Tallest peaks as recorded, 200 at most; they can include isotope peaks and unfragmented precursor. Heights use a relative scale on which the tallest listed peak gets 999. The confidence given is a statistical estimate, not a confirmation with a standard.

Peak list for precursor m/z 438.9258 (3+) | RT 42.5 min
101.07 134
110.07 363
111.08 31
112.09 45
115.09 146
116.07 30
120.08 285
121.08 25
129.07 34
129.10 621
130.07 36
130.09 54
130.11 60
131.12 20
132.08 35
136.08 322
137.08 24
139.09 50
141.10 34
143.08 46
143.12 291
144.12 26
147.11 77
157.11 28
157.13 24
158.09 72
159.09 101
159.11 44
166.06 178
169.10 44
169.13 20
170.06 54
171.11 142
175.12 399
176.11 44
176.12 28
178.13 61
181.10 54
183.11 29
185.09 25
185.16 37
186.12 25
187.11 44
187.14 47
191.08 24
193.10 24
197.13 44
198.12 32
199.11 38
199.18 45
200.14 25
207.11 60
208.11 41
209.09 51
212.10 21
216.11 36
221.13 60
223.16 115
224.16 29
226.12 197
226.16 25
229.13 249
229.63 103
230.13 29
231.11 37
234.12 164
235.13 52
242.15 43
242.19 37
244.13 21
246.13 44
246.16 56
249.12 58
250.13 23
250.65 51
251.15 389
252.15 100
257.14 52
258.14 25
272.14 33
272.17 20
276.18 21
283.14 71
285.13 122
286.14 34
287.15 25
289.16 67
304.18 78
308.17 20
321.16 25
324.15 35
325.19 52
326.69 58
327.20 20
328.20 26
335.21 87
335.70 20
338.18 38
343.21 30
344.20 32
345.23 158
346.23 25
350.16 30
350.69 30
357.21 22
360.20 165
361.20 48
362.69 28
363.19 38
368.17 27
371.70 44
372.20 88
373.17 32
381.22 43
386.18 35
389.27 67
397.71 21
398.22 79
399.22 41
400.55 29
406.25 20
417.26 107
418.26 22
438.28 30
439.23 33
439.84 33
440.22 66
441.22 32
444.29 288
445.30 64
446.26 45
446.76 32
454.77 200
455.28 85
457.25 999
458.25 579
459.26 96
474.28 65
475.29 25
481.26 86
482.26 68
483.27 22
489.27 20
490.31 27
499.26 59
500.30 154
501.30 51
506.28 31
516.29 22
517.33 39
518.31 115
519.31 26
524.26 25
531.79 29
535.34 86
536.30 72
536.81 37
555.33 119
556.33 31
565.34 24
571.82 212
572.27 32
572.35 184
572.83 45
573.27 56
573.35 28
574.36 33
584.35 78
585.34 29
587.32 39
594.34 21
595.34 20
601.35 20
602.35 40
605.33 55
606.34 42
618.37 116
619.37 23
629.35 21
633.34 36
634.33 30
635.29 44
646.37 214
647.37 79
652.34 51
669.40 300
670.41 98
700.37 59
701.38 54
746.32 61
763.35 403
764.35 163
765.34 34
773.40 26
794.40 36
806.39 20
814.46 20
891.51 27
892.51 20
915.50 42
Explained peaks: y1 +R 175.12; y2 +A 246.16; y3 +V 345.23; y4 +V 444.29; y5 +Q 572.35; y6 +P 669.40; y6^2 335.21; b2 +RF 304.18; b3 +L 417.26; b4 +T 518.31; b5 +Q 646.37; y1-H2O 157.11; y1-NH3 158.09; y2-NH3 229.13; y3-NH3 328.20; y5-NH3 555.33; y6-NH3^2 326.69; b4-H2O 500.30; b4-H2O^2 250.65; a2 276.18; a3 389.27; a4 490.31; a5 618.37; internal PQV 325.19; imm Q 101.07; imm R-NH3 112.09; imm F 120.08; imm F 13C 121.08; y1 13C 176.12; y2-NH3 13C 230.13; y6^2 13C 335.70; y3 13C 346.23; b3 13C 418.26; y4 13C 445.30; b4-H2O 13C 501.30; b4 13C 519.31; y5-NH3 13C 556.33; y5 13C 573.35; a5 13C 619.37; b5 13C 647.37; y6 13C 670.41
Possible sequences: {"RFLTQPQVVAR": "99%"}
Formula: C59H99N19O15
Monoisotopic mass: 1313.7568 Da
Mass error: -0.9 ppm
Share of listed intensity explained: 26%
Species: Homo sapiens
Likely co-fragmented peptide: LHFTIKDPANR (3+), giving b2 251.15; y2 289.16; y3 360.20; b3 398.22; y4 457.25; b4 499.26; y6 700.37

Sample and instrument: The sample was obtained from Homo sapiens. Sample conditions: strain: VCaP; material: prostate cancer cell line. The proteins were cleaved with trypsin. The peptide ions were fragmented by HCD; the mass spectrometer was Q Exactive Plus.